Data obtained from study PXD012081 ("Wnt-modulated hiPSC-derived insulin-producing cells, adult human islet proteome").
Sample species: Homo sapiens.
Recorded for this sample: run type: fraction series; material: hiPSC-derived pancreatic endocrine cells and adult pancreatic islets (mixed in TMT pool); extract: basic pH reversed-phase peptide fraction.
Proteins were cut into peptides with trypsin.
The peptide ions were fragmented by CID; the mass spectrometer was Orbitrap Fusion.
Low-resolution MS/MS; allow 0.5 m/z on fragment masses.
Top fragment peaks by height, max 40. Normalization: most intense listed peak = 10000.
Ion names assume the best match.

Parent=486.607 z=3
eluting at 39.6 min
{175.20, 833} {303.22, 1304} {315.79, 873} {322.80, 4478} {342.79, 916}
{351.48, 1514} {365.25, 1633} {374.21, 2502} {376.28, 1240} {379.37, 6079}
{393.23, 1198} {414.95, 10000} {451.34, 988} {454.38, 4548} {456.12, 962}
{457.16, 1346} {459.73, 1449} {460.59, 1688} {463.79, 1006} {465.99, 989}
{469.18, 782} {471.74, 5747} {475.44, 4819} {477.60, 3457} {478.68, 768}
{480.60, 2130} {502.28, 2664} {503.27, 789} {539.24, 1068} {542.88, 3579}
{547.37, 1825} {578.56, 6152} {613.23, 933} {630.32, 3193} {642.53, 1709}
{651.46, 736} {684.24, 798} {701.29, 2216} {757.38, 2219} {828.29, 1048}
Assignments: 175.20 -> y1 +R; 303.22 -> y2 +Q; 374.21 -> y3 +A; 502.28 -> y4 +Q; 630.32 -> y5 +Q; 315.79 -> y5 2+; 701.29 -> y6 +A; 351.48 -> y6 2+; 456.12 -> y8 2+ +PL; 393.23 -> b1 +[TMT6plex]-Y; 547.37 -> b3 +PG; 322.80 -> b4 2+ +P; 757.38 -> b5 +L; 379.37 -> b5 2+; 414.95 -> b6 2+ +A; 542.88 -> b8 2+ +QQ; 578.56 -> b9 2+ +A; 642.53 -> b10 2+ +Q; 684.24 -> y6-NH3; 365.25 -> a1; 480.60 -> parent-H2O 3+; 503.27 -> y4 isotope
Proposed sequence: [TMT6plex]-YPGPLAQQAQR (confidence 0.99)
PTMs: a TMT 6/10/11-plex tag on the N-terminus
Theoretical neutral mass: 1456.7990 Da
Intensity explained: 64%
Protein match: ELAV-like protein 2 (ELAVL2, Q12926)
Position in protein: 226-236
Species: Homo sapiens
Neutral mass: 1456.799 Da